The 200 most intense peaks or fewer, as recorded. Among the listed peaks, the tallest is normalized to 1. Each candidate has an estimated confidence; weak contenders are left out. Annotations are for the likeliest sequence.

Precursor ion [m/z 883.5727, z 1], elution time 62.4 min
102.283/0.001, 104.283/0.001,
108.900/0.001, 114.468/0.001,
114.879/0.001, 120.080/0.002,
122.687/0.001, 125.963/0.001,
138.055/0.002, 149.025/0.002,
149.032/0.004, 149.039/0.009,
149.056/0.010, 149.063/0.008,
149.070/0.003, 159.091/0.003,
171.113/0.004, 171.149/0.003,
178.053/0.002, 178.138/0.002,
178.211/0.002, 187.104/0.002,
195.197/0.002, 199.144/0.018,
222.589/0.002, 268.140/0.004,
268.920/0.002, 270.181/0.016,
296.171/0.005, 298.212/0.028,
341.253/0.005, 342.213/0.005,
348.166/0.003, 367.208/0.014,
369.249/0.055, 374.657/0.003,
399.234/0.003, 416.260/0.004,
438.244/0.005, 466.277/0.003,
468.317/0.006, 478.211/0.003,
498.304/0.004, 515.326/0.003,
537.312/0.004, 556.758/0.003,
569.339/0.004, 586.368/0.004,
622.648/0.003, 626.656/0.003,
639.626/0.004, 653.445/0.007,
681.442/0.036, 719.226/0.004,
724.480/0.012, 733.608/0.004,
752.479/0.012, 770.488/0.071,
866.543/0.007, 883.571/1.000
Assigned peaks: {"171.11": "VA internal", "171.15": "a2", "199.14": "b2", "270.18": "VVA internal", "298.21": "b3", "341.25": "a4", "369.25": "b4", "399.23": "y4-NH3", "416.26": "y4", "468.32": "b5", "498.30": "y5-NH3", "515.33": "y5", "569.34": "y6-NH3", "586.37": "y6", "653.45": "a7", "681.44": "b7", "724.48": "a8", "752.48": "b8", "866.54": "precursor-NH3", "883.57": "precursor"}
Suggested sequence: VVVAVGRAL
ID confidence: 99%
Modifications: none; Elemental formula: C40H74N12O10; Calculated mass: 882.5651 Da; Precursor mass error: +0.4 ppm; Explained intensity: 86%; Bonds covered: 6 of 8; Protein: DNA damage-binding protein 1 (DDB1, Q16531)

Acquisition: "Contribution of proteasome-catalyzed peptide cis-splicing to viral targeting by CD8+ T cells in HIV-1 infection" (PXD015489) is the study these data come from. Derived from Homo sapiens. Sample conditions: strain: CD4.221 HLA-C*03:03 transfectant; material: B cell line cells; treatment: HIV-1 NL4-3 infection; extract: HLA class I-bound peptides (W6/32 immunoprecipitation). The peptides were measured without protease digestion. Analysis was carried out on Orbitrap Fusion Lumos.